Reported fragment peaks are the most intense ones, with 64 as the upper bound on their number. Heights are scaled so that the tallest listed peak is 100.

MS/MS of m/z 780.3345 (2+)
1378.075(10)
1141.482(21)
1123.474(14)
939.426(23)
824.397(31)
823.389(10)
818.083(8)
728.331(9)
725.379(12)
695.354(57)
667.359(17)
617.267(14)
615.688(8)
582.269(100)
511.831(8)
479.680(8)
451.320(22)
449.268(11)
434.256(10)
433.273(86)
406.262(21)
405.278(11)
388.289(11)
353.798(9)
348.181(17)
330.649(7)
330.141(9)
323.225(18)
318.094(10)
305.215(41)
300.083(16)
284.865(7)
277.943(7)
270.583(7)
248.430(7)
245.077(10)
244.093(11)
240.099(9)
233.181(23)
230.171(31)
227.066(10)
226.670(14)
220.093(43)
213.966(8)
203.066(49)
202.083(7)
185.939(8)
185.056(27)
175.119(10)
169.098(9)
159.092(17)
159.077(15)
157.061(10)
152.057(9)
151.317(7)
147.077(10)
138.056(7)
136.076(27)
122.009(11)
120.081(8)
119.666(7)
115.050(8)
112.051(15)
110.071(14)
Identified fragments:
y2 220.093
b1 433.273
b2 582.269
b3 695.354
b4 824.397
b5 939.426
b7 1141.482
y1-H2O 115.050
y2-H2O 202.083
y2-NH3 203.066
y4-H2O 330.141
b7-H2O 1123.474
a1 405.278
a3 667.359
internal-AS 159.077
internal-ED-H2O 227.066
internal-DAG 244.093
internal-ED 245.077
internal-DSD-H2O 300.083
internal-DSD 318.094
cleaved tag 305.215
Peptide: [TMTpro]-QC[Methylthio]LEDSDAGASN (prob. 0.99)
Molecular formula: C54[13C]7H99N15[15N]2O26S2
Calculated monoisotopic mass: 1558.6564 Da
Mass error: -1.3 ppm
Share of listed intensity explained: 53%
From protein: ATP-dependent DNA helicase Q1 (RECQL, P46063)
Location: 48-59
Taxon: Homo sapiens
Measured neutral mass: 1558.654 Da
Specificity: one end was not made by the enzyme

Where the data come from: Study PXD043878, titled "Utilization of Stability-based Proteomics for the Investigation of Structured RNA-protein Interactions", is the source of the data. The origin of the sample is Homo sapiens. Conditions of this sample: strain: LNCaP; material: nuclear lysate. The sample was digested using trypsin. Mass spectrometer Orbitrap Exploris 480, fragmentation HCD.